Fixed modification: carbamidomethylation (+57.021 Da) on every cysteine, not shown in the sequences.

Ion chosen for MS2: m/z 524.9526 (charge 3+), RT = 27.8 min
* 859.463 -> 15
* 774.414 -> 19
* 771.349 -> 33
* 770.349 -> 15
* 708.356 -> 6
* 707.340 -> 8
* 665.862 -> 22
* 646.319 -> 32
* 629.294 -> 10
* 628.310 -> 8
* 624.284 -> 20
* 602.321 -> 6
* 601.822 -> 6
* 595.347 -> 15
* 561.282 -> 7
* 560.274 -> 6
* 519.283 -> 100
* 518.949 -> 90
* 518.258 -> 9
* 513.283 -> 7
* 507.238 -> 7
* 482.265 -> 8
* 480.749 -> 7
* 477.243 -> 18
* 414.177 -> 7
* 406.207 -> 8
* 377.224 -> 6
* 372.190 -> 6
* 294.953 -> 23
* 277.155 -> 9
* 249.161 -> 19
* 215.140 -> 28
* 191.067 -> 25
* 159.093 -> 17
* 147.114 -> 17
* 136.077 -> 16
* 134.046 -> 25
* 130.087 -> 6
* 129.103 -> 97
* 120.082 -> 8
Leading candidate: EIKELWKQEQNK
Match confidence: high
Could also be: none
Mods: none
Calculated monoisotopic mass: 1571.8308 Da
Precursor error: +3.3 ppm
Cleavages seen: 6 of 11
Taxon: Homo sapiens
Observed mass: 1571.836 Da
Order taken from the database: E1-I2, K3-L5, E9-N11
Ion assignments: 147.114 (y1); 518.258 (y4); 646.319 (y5); 774.414 (y6); 480.749 (y7²⁺); 665.862 (y10²⁺); 129.103 (y1-H2O); 130.087 (y1-NH3); 372.190 (y3-NH3); 628.310 (y5-H2O); 629.294 (y5-NH3); 482.265 (b4-H2O); 595.347 (b5-H2O); 215.140 (a2); 518.949 (precursor-H2O³⁺); 519.283 (precursor-NH3³⁺); 159.093 (imm(W))

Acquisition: Biological source: Homo sapiens. Digest: trypsin. MS/MS fragmentation: HCD.